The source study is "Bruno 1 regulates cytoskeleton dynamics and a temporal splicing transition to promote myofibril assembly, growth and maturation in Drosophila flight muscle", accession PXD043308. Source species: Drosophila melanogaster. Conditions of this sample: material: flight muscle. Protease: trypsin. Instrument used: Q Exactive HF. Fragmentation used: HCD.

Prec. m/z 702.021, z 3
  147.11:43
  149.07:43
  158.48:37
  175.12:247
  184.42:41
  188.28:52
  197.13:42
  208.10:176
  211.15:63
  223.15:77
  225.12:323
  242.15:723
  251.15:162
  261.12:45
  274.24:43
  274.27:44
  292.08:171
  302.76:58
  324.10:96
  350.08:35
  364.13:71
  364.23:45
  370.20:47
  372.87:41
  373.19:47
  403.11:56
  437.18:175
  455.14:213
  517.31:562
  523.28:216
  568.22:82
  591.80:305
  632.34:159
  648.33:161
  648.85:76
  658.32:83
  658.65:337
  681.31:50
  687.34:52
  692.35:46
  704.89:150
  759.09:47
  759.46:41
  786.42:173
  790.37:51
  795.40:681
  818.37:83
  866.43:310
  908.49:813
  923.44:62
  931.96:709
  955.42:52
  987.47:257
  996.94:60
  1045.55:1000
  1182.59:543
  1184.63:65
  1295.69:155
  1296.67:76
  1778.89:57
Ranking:
1) LQMC(cam)YLLHHLYDTQLR, probability 99%
Molecular formula: C94H146N26O25S2 | Intensity explained: 79% | Bond coverage: 12 of 15 | From protein: Ryanodine receptor (RyR, Q24498) | Protein's organism: Drosophila melanogaster | Precursor neutral mass: 2103.041 Da
Ion assignments:
  147.11:43 (unknown)
  149.07:43 (unknown)
  158.48:37 (unknown)
  175.12:247 (y1)
  184.42:41 (unknown)
  188.28:52 (unknown)
  197.13:42 (unknown)
  208.10:176 (unknown)
  211.15:63 (unknown)
  223.15:77 (int LH-28)
  225.12:323 (b2-17)
  242.15:723 (b2)
  251.15:162 (int LH)
  261.12:45 (unknown)
  274.24:43 (unknown)
  274.27:44 (unknown)
  292.08:171 (int MC(cam))
  302.76:58 (unknown)
  324.10:96 (int C(cam)Y)
  350.08:35 (unknown)
  364.13:71 (unknown)
  364.23:45 (int LLH)
  370.20:47 (unknown)
  372.87:41 (unknown)
  373.19:47 (b3)
  403.11:56 (unknown)
  437.18:175 (int C(cam)YL)
  455.14:213 (int MC(cam)Y)
  517.31:562 (y4)
  523.28:216 (y8(2+))
  568.22:82 (int MC(cam)YL)
  591.80:305 (y9(2+))
  632.34:159 (y5)
  648.33:161 (unknown)
  648.85:76 (unknown)
  658.32:83 (unknown)
  658.65:337 (unknown)
  681.31:50 (unknown)
  687.34:52 (unknown)
  692.35:46 (unknown)
  704.89:150 (y11(2+))
  759.09:47 (unknown)
  759.46:41 (unknown)
  786.42:173 (y12(2+))
  790.37:51 (unknown)
  795.40:681 (y6)
  818.37:83 (unknown)
  866.43:310 (y13(2+))
  908.49:813 (y7)
  923.44:62 (y14-17(2+))
  931.96:709 (y14(2+))
  955.42:52 (unknown)
  987.47:257 (y15-17(2+))
  996.94:60 (unknown)
  1045.55:1000 (y8)
  1182.59:543 (y9)
  1184.63:65 (unknown)
  1295.69:155 (y10)
  1296.67:76 (unknown)
  1778.89:57 (unknown)